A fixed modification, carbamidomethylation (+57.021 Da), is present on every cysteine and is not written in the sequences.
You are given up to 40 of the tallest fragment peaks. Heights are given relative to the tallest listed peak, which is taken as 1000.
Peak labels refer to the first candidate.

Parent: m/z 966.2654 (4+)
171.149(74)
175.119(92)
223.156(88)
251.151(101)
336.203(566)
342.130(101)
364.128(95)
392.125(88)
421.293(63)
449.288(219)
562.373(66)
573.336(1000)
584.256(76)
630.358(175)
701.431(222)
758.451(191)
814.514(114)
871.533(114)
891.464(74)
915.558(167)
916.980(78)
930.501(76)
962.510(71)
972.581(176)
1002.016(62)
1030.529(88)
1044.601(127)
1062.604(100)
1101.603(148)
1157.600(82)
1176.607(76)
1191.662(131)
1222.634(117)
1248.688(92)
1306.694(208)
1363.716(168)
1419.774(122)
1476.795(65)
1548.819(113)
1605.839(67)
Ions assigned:
m/z 171.15: a2
m/z 175.12: y1
m/z 336.20: b3
m/z 342.13: int(PDE)
m/z 421.29: a4
m/z 449.29: b4
m/z 562.37: b5
m/z 584.26: int(PDEIE)
m/z 758.45: b13^2+
m/z 915.56: b8-H2O
m/z 1044.60: b9-H2O
m/z 1062.60: b9
Best candidate: VVHIIQSREPSLRDSNPDEIEIDFETLK[Methyl]PTTLR
Conf.: 35%
Other candidates: VVHIIQSREPSLR[Methyl]DSNPDEIEIDFETLKPTTLR (20%)
Localization is not certain.

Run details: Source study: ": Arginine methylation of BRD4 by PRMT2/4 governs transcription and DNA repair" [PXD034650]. Sampled organism(s): Homo sapiens. Enzyme: trypsin. Instrument: Orbitrap Fusion Lumos, HCD.